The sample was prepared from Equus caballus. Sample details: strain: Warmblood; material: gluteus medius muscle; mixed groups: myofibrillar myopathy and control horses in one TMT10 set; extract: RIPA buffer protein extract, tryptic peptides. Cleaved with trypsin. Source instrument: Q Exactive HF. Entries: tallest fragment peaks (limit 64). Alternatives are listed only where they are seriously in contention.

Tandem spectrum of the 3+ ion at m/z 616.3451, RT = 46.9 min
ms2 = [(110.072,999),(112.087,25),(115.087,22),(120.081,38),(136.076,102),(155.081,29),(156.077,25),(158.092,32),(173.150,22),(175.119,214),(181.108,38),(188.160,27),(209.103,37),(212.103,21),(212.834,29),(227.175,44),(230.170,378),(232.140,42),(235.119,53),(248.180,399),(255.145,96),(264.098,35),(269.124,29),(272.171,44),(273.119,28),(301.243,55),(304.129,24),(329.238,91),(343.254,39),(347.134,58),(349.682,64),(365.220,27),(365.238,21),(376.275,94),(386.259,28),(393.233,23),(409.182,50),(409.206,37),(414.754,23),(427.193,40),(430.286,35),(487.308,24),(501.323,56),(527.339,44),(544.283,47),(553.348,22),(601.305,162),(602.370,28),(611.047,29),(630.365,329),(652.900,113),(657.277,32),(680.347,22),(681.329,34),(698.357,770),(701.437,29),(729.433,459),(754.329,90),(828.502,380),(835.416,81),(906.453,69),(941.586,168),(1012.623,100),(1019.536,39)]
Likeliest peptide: [TMT6plex]-VTAEVVLAHPGGGSAPR [very strong, 99%]
PTMs: a TMT 6/10/11-plex tag on the N-terminus; Matched intensity: 77%; Backbone bonds with an ion: 13 of 16; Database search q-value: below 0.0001; Species: Equus caballus
Peak annotations: 110.072 = imm(H), 698.357 = y8, 729.433 = b5, 828.502 = b6, 230.170 = intact tag, 630.365 = b4, 175.119 = y1, 941.586 = b7, 601.305 = y7, 1012.623 = b8, 255.145 = y2-NH3, 329.238 = b1, 835.416 = y9, 906.453 = y10, 349.682 = y8²⁺, 501.323 = b3, 301.243 = a1, 235.119 = int HP, 544.283 = y6, 272.171 = y2, 427.193 = int PGGGSA, 1019.536 = y11, 181.108 = int AH-CO, 409.206 = y9-H2O²⁺, 209.103 = int AH, 430.286 = b2, 681.329 = y8-NH3, 158.092 = y1-NH3, 701.437 = a5, 269.124 = int PGGG, 155.081 = int PG, 602.370 = a4, 273.119 = int GGSA, 112.087 = imm(R-NH3), 680.347 = y8-H2O, 212.103 = int PGG